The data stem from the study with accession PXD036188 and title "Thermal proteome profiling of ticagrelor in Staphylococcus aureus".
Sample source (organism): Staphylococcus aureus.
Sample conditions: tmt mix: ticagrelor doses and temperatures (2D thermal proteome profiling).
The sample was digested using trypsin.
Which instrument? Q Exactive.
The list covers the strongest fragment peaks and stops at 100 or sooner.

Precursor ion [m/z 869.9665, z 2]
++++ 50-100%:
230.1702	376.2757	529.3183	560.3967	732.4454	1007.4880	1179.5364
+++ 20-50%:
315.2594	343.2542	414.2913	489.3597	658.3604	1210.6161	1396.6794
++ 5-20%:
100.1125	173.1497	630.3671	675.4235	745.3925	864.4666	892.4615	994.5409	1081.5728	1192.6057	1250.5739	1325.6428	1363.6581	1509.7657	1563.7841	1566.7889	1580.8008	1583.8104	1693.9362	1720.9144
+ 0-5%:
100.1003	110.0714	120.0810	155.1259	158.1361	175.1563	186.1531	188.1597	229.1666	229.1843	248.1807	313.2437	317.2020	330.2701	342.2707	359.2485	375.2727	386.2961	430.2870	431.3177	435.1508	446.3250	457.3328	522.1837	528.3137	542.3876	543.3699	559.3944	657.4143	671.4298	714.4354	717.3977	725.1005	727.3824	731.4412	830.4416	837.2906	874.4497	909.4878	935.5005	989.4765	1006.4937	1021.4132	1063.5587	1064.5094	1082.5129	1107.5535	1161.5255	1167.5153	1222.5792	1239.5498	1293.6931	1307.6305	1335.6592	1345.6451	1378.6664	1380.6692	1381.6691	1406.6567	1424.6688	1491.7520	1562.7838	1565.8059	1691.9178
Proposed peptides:
  (tmt)-IADESFDGDALK(tmt) (99%)
Chemical formula: C71[13C]8H125N15[15N]2O26; Precursor mass error: -0.4 ppm; Backbone bonds with an ion: 11 of 11; Neutral mass: 1737.918 Da; Residues whose order the peaks leave open: none
Peak identities:
120.0810,imm F
230.1702,tag ion
315.2594,a1
343.2542,b1
359.2485,y1-17
376.2757,y1
386.2961,a2
414.2913,b2
435.1508,internal-FDGD
489.3597,y2
529.3183,b3
542.3876,y3-18
543.3699,y3-17
560.3967,y3
630.3671,a4
657.4143,y4-18
658.3604,b4
675.4235,y4
714.4354,y5-18
717.3977,a5
727.3824,b5-18
732.4454,y5
745.3925,b5
830.4416,y6-17
864.4666,a6
874.4497,b6-18
892.4615,b6
989.4765,b7-18
994.5409,y7
1007.4880,b7
1063.5587,y8-18
1064.5094,b8
1081.5728,y8
1161.5255,b9-18
1179.5364,b9
1192.6057,y9-18
1210.6161,y9
1222.5792,a10
1250.5739,b10
1307.6305,y10-18
1325.6428,y10
1335.6592,a11
1345.6451,b11-18
1363.6581,b11
1378.6664,y11-18
1396.6794,y11